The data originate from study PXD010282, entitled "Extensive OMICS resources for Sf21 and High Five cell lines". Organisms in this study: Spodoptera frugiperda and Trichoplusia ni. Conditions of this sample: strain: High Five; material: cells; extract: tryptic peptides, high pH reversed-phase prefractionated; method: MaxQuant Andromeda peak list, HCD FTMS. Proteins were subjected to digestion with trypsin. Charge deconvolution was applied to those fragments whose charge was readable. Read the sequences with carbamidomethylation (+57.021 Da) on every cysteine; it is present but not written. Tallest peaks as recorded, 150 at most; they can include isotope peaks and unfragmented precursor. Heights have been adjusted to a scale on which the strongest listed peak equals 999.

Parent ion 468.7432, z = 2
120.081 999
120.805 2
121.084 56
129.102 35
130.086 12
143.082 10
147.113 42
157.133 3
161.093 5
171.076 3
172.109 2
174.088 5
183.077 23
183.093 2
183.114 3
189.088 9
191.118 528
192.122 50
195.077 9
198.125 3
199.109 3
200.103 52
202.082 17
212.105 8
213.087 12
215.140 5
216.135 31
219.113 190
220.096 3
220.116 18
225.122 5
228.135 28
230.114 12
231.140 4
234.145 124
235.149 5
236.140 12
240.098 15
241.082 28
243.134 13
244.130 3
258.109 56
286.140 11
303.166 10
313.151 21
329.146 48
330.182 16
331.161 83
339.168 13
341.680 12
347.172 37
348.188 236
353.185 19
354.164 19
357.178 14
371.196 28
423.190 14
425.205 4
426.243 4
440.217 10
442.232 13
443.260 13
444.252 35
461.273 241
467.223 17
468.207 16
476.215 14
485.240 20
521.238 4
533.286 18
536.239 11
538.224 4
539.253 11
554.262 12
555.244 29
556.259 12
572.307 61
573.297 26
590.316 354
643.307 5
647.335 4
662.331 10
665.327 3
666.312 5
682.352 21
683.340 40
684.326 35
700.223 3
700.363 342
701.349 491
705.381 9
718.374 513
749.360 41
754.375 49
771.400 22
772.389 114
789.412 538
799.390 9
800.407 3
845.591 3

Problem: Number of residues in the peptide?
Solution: Its length is 8 residues.

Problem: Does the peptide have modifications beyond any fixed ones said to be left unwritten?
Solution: No.

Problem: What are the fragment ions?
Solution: [(120.081, "immonium F"), (121.084, "immonium F isotope"), (129.102, "y1-H2O"), (130.086, "y1-NH3"), (147.113, "y1"), (172.109, "int. AQ-CO"), (174.088, "int. NS-CO"), (191.118, "a2"), (192.122, "a2 isotope"), (200.103, "int. AQ"), (202.082, "int. NS"), (215.140, "int. EL-CO"), (216.135, "y2-H2O"), (219.113, "b2"), (220.116, "b2 isotope"), (225.122, "int. EL-H2O"), (228.135, "int. LN"), (230.114, "int. QE-CO"), (231.140, "y4++"), (234.145, "y2"), (235.149, "y2 isotope"), (240.098, "int. QE-H2O"), (243.134, "int. EL"), (258.109, "int. QE"), (329.146, "int. AQE"), (331.161, "y3-NH3"), (339.168, "int. ELN-H2O"), (347.172, "b3"), (348.188, "y3"), (353.185, "int. QEL-H2O"), (357.178, "int. ELN"), (371.196, "int. QEL"), (442.232, "int. AQEL"), (443.260, "y4-H2O"), (461.273, "y4"), (476.215, "b4"), (485.240, "int. QELN"), (572.307, "y5-H2O"), (590.316, "y5"), (700.363, "y6-H2O"), (701.349, "y6-NH3"), (718.374, "y6"), (771.400, "y7-H2O"), (772.389, "y7-NH3"), (789.412, "y7")]

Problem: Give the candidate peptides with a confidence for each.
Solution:
#1 FAQELNSK [99%]

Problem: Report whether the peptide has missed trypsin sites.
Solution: Zero.

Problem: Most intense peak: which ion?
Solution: The signal at m/z 120.081 corresponds to immonium F, namely the immonium ion of phenylalanine.

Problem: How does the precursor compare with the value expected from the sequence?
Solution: Compared with the calculated m/z (468.7429), the error amounts to +0.6 ppm.

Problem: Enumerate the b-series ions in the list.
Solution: b2, b3 and b4.